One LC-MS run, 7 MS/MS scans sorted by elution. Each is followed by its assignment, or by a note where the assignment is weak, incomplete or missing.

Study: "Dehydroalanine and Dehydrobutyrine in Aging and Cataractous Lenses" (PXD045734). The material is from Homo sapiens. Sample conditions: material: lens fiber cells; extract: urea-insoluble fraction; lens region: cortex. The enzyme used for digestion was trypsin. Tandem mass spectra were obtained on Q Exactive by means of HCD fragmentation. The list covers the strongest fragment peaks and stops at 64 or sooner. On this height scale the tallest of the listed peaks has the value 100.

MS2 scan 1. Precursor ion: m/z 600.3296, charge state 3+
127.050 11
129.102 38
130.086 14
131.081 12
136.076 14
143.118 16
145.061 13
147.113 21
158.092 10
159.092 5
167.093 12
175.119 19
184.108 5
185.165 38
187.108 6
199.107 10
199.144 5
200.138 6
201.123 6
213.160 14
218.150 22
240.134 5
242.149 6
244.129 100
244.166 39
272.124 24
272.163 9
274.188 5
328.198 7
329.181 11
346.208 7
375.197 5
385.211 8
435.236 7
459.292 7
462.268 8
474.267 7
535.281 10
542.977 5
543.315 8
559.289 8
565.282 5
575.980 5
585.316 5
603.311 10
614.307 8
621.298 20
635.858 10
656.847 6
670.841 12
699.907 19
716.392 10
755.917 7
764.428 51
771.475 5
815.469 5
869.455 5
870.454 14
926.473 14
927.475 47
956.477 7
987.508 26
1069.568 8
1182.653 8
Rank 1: DVEK[Carboxymethyl]NRVEAGALLQAK (prob. 35%)
What each peak is:
127.050 11 n/a
129.102 38 y1-H2O
130.086 14 y1-NH3
131.081 12 n/a
136.076 14 n/a
143.118 16 n/a
145.061 13 n/a
147.113 21 y1
158.092 10 n/a
159.092 5 n/a
167.093 12 n/a
175.119 19 n/a
184.108 5 n/a
185.165 38 n/a
187.108 6 a2
199.107 10 n/a
199.144 5 n/a
200.138 6 y2-H2O
201.123 6 y2-NH3
213.160 14 n/a
218.150 22 y2
240.134 5 n/a
242.149 6 n/a
244.129 100 n/a
244.166 39 n/a
272.124 24 n/a
272.163 9 n/a
274.188 5 n/a
328.198 7 y3-H2O
329.181 11 y3-NH3
346.208 7 y3
375.197 5 n/a
385.211 8 n/a
435.236 7 n/a
459.292 7 y4
462.268 8 n/a
474.267 7 n/a
535.281 10 n/a
542.977 5 n/a
543.315 8 n/a
559.289 8 n/a
565.282 5 n/a
575.980 5 n/a
585.316 5 n/a
603.311 10 n/a
614.307 8 b11^2
621.298 20 n/a
635.858 10 n/a
656.847 6 n/a
670.841 12 b12^2
699.907 19 n/a
716.392 10 n/a
755.917 7 n/a
764.428 51 n/a
771.475 5 y8
815.469 5 n/a
869.455 5 n/a
870.454 14 n/a
926.473 14 n/a
927.475 47 n/a
956.477 7 n/a
987.508 26 n/a
1069.568 8 n/a
1182.653 8 n/a

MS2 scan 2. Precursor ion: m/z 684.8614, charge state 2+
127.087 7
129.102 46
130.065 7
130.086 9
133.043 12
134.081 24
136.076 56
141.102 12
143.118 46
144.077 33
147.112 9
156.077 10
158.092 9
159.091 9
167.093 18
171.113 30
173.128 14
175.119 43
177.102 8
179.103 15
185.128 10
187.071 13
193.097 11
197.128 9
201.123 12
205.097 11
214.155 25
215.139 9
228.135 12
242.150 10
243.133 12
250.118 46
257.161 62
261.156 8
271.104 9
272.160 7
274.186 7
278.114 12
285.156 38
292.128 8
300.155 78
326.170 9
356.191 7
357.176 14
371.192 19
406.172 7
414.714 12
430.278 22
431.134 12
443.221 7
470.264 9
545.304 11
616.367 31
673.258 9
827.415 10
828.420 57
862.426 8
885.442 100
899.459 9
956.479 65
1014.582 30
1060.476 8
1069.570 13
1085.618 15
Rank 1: LGELAGPE[Carbamidomethyl]DALAR (prob. 70%)
What each peak is:
127.087 7 n/a
129.102 46 n/a
130.065 7 n/a
130.086 9 n/a
133.043 12 n/a
134.081 24 n/a
136.076 56 n/a
141.102 12 n/a
143.118 46 a2
144.077 33 n/a
147.112 9 n/a
156.077 10 n/a
158.092 9 y1-NH3
159.091 9 n/a
167.093 18 n/a
171.113 30 b2
173.128 14 n/a
175.119 43 y1
177.102 8 n/a
179.103 15 n/a
185.128 10 n/a
187.071 13 n/a
193.097 11 n/a
197.128 9 n/a
201.123 12 n/a
205.097 11 n/a
214.155 25 n/a
215.139 9 n/a
228.135 12 n/a
242.150 10 int(LAG)
243.133 12 n/a
250.118 46 n/a
257.161 62 n/a
261.156 8 n/a
271.104 9 n/a
272.160 7 a3
274.186 7 n/a
278.114 12 n/a
285.156 38 n/a
292.128 8 n/a
300.155 78 b3
326.170 9 n/a
356.191 7 n/a
357.176 14 n/a
371.192 19 int(GELA)
406.172 7 n/a
414.714 12 y7^2
430.278 22 y4
431.134 12 n/a
443.221 7 y8^2
470.264 9 n/a
545.304 11 y5
616.367 31 n/a
673.258 9 n/a
827.415 10 n/a
828.420 57 y7
862.426 8 n/a
885.442 100 y8
899.459 9 n/a
956.479 65 y9
1014.582 30 n/a
1060.476 8 n/a
1069.570 13 y10
1085.618 15 n/a

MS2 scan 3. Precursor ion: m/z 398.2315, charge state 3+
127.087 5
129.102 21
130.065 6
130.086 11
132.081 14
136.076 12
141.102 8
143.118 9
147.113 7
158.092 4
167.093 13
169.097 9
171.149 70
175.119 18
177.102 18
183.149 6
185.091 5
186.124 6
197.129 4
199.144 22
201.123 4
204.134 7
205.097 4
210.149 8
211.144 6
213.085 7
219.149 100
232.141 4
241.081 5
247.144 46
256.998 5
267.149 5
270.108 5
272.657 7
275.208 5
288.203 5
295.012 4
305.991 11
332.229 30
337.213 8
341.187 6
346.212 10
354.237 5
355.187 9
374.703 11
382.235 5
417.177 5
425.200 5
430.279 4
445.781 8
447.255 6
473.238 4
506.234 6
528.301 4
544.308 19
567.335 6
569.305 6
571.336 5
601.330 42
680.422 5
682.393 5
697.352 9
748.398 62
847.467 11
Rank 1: VVFVFGPDK[Carbamidomethyl]K (prob. 60%); or VVFVFGPD[Carbamidomethyl]KK (prob. 15%)
The peaks do not settle the modification site.
What each peak is, taking the likeliest candidate:
127.087 5 n/a
129.102 21 y1-H2O
130.065 6 n/a
130.086 11 y1-NH3
132.081 14 n/a
136.076 12 n/a
141.102 8 n/a
143.118 9 n/a
147.113 7 y1
158.092 4 n/a
167.093 13 n/a
169.097 9 n/a
171.149 70 a2
175.119 18 n/a
177.102 18 n/a
183.149 6 n/a
185.091 5 n/a
186.124 6 n/a
197.129 4 n/a
199.144 22 b2
201.123 4 n/a
204.134 7 n/a
205.097 4 n/a
210.149 8 n/a
211.144 6 n/a
213.085 7 n/a
219.149 100 n/a
232.141 4 n/a
241.081 5 n/a
247.144 46 n/a
256.998 5 n/a
267.149 5 n/a
270.108 5 int(GPD)
272.657 7 y4^2
275.208 5 n/a
288.203 5 n/a
295.012 4 n/a
305.991 11 n/a
332.229 30 y2
337.213 8 n/a
341.187 6 n/a
346.212 10 b3
354.237 5 n/a
355.187 9 n/a
374.703 11 y6^2
382.235 5 n/a
417.177 5 int(FGPD)
425.200 5 n/a
430.279 4 n/a
445.781 8 n/a
447.255 6 y3
473.238 4 n/a
506.234 6 n/a
528.301 4 n/a
544.308 19 y4
567.335 6 n/a
569.305 6 n/a
571.336 5 n/a
601.330 42 y5
680.422 5 n/a
682.393 5 n/a
697.352 9 n/a
748.398 62 y6
847.467 11 y7

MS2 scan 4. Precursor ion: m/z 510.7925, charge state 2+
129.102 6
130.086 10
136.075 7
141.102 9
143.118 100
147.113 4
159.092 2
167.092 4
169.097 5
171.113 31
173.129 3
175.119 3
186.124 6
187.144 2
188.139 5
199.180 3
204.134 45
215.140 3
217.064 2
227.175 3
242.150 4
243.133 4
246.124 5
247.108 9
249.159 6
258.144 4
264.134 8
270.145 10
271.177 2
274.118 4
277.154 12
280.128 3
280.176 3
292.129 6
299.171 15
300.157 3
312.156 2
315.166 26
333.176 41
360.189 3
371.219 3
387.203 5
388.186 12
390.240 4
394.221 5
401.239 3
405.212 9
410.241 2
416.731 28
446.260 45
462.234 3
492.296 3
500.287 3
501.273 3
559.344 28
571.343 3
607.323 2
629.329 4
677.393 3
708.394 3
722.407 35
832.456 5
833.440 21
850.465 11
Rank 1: GLQYLLE[Carbamidomethyl]K (prob. 75%)
What each peak is:
129.102 6 y1-H2O
130.086 10 y1-NH3
136.075 7 Y immonium
141.102 9 n/a
143.118 100 a2
147.113 4 y1
159.092 2 n/a
167.092 4 n/a
169.097 5 n/a
171.113 31 b2
173.129 3 n/a
175.119 3 n/a
186.124 6 n/a
187.144 2 n/a
188.139 5 n/a
199.180 3 int(LL-CO)
204.134 45 n/a
215.140 3 n/a
217.064 2 n/a
227.175 3 int(LL)
242.150 4 int(LQ)
243.133 4 n/a
246.124 5 n/a
247.108 9 n/a
249.159 6 int(YL-CO)
258.144 4 n/a
264.134 8 int(QY-CO)
270.145 10 n/a
271.177 2 a3
274.118 4 n/a
277.154 12 int(YL)
280.128 3 n/a
280.176 3 y4^2
292.129 6 int(QY)
299.171 15 b3
300.157 3 int(LE[Carbamidomethyl])
312.156 2 n/a
315.166 26 y2-H2O
333.176 41 y2
360.189 3 n/a
371.219 3 n/a
387.203 5 n/a
388.186 12 n/a
390.240 4 int(YLL)
394.221 5 n/a
401.239 3 n/a
405.212 9 int(LQY)
410.241 2 n/a
416.731 28 y6-H2O^2
446.260 45 y3
462.234 3 b4
492.296 3 n/a
500.287 3 n/a
501.273 3 n/a
559.344 28 y4
571.343 3 n/a
607.323 2 n/a
629.329 4 n/a
677.393 3 n/a
708.394 3 n/a
722.407 35 y5
832.456 5 y6-H2O
833.440 21 y6-NH3
850.465 11 y6

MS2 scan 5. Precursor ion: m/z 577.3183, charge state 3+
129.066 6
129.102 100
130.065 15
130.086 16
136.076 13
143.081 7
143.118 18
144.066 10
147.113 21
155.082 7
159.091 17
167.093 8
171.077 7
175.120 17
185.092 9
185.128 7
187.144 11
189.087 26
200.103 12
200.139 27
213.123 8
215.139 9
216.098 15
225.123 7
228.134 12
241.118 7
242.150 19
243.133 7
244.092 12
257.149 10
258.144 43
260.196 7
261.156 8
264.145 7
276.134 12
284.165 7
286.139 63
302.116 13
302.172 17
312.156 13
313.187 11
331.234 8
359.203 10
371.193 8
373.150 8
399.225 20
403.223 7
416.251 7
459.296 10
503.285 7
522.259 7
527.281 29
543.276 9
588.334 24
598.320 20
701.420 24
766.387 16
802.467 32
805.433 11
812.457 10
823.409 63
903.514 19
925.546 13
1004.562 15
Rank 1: [Carbamidomethyl]-VELQAQTTTLEQAIK (prob. 70%)
What each peak is:
129.066 6 n/a
129.102 100 a1
130.065 15 n/a
130.086 16 y1-NH3
136.076 13 n/a
143.081 7 n/a
143.118 18 n/a
144.066 10 n/a
147.113 21 y1
155.082 7 n/a
159.091 17 n/a
167.093 8 n/a
171.077 7 n/a
175.120 17 n/a
185.092 9 n/a
185.128 7 int(AI)
187.144 11 int(TL-CO)
189.087 26 n/a
200.103 12 int(QA)
200.139 27 n/a
213.123 8 n/a
215.139 9 int(TL)
216.098 15 n/a
225.123 7 int(EL-H2O)
228.134 12 n/a
241.118 7 n/a
242.150 19 int(LQ)
243.133 7 int(EL)
244.092 12 n/a
257.149 10 n/a
258.144 43 a2
260.196 7 y2
261.156 8 n/a
264.145 7 n/a
276.134 12 n/a
284.165 7 n/a
286.139 63 b2
302.116 13 n/a
302.172 17 n/a
312.156 13 n/a
313.187 11 int(LQA)
331.234 8 y3
359.203 10 n/a
371.193 8 int(ELQ)
373.150 8 n/a
399.225 20 b3
403.223 7 n/a
416.251 7 n/a
459.296 10 y4
503.285 7 n/a
522.259 7 n/a
527.281 29 b4
543.276 9 n/a
588.334 24 y5
598.320 20 b5
701.420 24 y6
766.387 16 n/a
802.467 32 y7
805.433 11 n/a
812.457 10 n/a
823.409 63 n/a
903.514 19 y8
925.546 13 n/a
1004.562 15 y9

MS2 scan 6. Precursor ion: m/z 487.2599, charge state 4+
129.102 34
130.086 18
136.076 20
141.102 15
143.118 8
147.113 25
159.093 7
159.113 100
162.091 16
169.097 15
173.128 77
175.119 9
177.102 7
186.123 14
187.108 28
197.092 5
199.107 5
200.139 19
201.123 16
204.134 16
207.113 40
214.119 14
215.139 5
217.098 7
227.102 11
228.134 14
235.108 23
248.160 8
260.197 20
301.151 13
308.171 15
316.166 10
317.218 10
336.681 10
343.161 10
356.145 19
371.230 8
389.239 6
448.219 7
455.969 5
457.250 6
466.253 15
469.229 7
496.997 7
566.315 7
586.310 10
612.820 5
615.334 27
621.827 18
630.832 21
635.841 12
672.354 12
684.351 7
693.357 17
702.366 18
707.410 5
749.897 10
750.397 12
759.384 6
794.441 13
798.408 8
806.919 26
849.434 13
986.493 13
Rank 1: FSVNLDVK[Carbamidomethyl]HFSPEELK (prob. 65%); or FSVNLDVKH[Carbamidomethyl]FSPEELK (prob. 10%)
The peaks do not settle the modification site.
What each peak is, taking the likeliest candidate:
129.102 34 y1-H2O
130.086 18 y1-NH3
136.076 20 n/a
141.102 15 n/a
143.118 8 n/a
147.113 25 y1
159.093 7 n/a
159.113 100 n/a
162.091 16 n/a
169.097 15 n/a
173.128 77 n/a
175.119 9 n/a
177.102 7 n/a
186.123 14 n/a
187.108 28 n/a
197.092 5 n/a
199.107 5 n/a
200.139 19 n/a
201.123 16 n/a
204.134 16 n/a
207.113 40 a2
214.119 14 n/a
215.139 5 n/a
217.098 7 b2-H2O
227.102 11 n/a
228.134 14 n/a
235.108 23 b2
248.160 8 n/a
260.197 20 y2
301.151 13 int(SVN)
308.171 15 y5^2
316.166 10 b3-H2O
317.218 10 n/a
336.681 10 n/a
343.161 10 int(NLD)
356.145 19 int(PEE)
371.230 8 y3-H2O
389.239 6 y3
448.219 7 b4
455.969 5 n/a
457.250 6 n/a
466.253 15 n/a
469.229 7 int(PEEL)
496.997 7 n/a
566.315 7 n/a
586.310 10 y9^2
612.820 5 n/a
615.334 27 y5
621.827 18 n/a
630.832 21 n/a
635.841 12 y10^2
672.354 12 n/a
684.351 7 y6-H2O
693.357 17 y11^2
702.366 18 y6
707.410 5 n/a
749.897 10 y12^2
750.397 12 y12^2 M+1
759.384 6 n/a
794.441 13 n/a
798.408 8 y13-NH3^2
806.919 26 y13^2
849.434 13 y7
986.493 13 y8

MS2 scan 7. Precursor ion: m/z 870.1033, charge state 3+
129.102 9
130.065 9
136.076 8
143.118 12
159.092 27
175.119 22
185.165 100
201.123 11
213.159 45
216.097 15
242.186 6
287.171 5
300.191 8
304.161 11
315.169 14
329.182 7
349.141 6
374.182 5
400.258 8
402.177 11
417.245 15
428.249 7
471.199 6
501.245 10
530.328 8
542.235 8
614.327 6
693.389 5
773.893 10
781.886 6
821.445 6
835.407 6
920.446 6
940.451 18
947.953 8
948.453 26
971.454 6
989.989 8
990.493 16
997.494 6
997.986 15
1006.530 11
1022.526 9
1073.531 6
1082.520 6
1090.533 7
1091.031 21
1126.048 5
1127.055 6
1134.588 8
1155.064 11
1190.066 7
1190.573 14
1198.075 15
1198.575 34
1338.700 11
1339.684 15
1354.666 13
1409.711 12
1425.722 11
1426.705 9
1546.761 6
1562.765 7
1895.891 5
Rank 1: VLSGAWVGFEH[Oxidation]AGFQGQQYILER (prob. 55%)
What each peak is:
129.102 9 n/a
130.065 9 n/a
136.076 8 Y immonium
143.118 12 n/a
159.092 27 W immonium
175.119 22 y1
185.165 100 a2
201.123 11 int(LS)
213.159 45 b2
216.097 15 int(SGA)
242.186 6 n/a
287.171 5 n/a
300.191 8 b3
304.161 11 y2
315.169 14 n/a
329.182 7 int(LSGA)
349.141 6 n/a
374.182 5 n/a
400.258 8 a5
402.177 11 int(SGAW)
417.245 15 y3
428.249 7 b5
471.199 6 n/a
501.245 10 n/a
530.328 8 y4
542.235 8 n/a
614.327 6 b6
693.389 5 y5
773.893 10 n/a
781.886 6 y13^2
821.445 6 y6
835.407 6 n/a
920.446 6 n/a
940.451 18 n/a
947.953 8 n/a
948.453 26 y16^2
971.454 6 n/a
989.989 8 n/a
990.493 16 n/a
997.494 6 n/a
997.986 15 y17^2
1006.530 11 y8
1022.526 9 n/a
1073.531 6 n/a
1082.520 6 y18-NH3^2
1090.533 7 n/a
1091.031 21 y18^2
1126.048 5 n/a
1127.055 6 n/a
1134.588 8 y9
1155.064 11 y20^2
1190.066 7 y21-NH3^2
1190.573 14 y21-NH3^2 M+1
1198.075 15 n/a
1198.575 34 y21^2
1338.700 11 n/a
1339.684 15 n/a
1354.666 13 n/a
1409.711 12 y12
1425.722 11 n/a
1426.705 9 n/a
1546.761 6 n/a
1562.765 7 y13
1895.891 5 y16